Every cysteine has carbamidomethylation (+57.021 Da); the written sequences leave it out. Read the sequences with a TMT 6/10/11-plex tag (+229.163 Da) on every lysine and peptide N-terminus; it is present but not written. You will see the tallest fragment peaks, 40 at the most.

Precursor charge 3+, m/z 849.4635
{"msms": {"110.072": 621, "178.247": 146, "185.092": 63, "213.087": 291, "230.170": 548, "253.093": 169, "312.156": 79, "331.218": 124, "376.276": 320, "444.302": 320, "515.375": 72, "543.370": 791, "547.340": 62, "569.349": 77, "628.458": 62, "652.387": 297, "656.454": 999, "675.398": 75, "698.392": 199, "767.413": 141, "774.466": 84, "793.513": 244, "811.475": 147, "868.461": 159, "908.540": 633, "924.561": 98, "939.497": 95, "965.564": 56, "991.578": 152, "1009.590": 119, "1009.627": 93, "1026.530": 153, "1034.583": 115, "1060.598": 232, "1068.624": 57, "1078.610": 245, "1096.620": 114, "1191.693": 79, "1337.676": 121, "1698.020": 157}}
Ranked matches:
1. TIVLHDTSLPDVSATDFEK - 99%
Cleavages seen: 15 of 18; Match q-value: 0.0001; Observed mass: 2545.369 Da
Fragment ions: [(656.45, "b4"), (543.37, "b3"), (908.54, "b6"), (110.07, "H immonium"), (230.17, "whole tag"), (376.28, "y1"), (444.30, "b2"), (652.39, "y3"), (213.09, "int PD"), (1078.61, "b8-H2O"), (793.51, "b5"), (253.09, "int HD"), (868.46, "y5"), (1026.53, "y7"), (991.58, "b7-H2O"), (767.41, "y4"), (331.22, "b1"), (1337.68, "y10"), (1009.59, "b7"), (1096.62, "b8"), (939.50, "y6"), (1191.69, "b9-H2O"), (312.16, "int PDV"), (515.38, "a3"), (185.09, "int PD-CO"), (628.46, "a4"), (1068.62, "a8")]

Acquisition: organism=Homo sapiens. The protease here was trypsin. Spectrometer: Q Exactive.